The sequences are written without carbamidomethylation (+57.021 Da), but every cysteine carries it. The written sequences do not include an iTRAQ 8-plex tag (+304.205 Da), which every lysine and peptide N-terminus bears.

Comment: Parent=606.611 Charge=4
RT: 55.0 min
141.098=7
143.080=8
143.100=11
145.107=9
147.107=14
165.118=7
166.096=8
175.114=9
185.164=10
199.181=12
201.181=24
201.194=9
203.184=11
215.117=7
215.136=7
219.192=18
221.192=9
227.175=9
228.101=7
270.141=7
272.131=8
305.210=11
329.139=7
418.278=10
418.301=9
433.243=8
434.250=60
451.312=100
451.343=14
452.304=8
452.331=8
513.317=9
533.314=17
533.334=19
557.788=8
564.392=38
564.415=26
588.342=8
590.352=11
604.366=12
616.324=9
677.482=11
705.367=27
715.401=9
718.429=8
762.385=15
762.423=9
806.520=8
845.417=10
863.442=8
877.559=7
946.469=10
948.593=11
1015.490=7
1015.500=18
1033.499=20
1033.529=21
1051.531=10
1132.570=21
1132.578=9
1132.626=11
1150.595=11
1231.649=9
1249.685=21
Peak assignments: {"AA internal": 143.080, "II internal": 227.175, "whole tag": 305.210, "b1": 434.250, "y1": 451.312, "b2": 533.314, "y2": 564.392, "b3": 590.352, "y3": 677.482, "b4": 705.367, "b5": 762.385, "y4": 806.520, "b6-H2O": 845.417, "b6": 863.442, "y5": 877.559, "b7-H2O": 946.469, "y6": 948.593, "b8-H2O": 1033.499, "b8": 1051.531, "b9-H2O": 1132.578, "b9": 1150.595, "b10-H2O": 1231.649}
ID: EVGDGTTSVVIIAAELLK, confident, 99%
Mods: only the fixed ones; Monoisotopic mass: 2422.4144 Da; Intensity explained: 47%; Precursor neutral mass: 2422.415 Da

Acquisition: Material from Felis catus was analysed. Recorded for this sample: time: 7 days post-infection. Proteolytic enzyme: trypsin. Instrument of acquisition: TripleTOF 5600.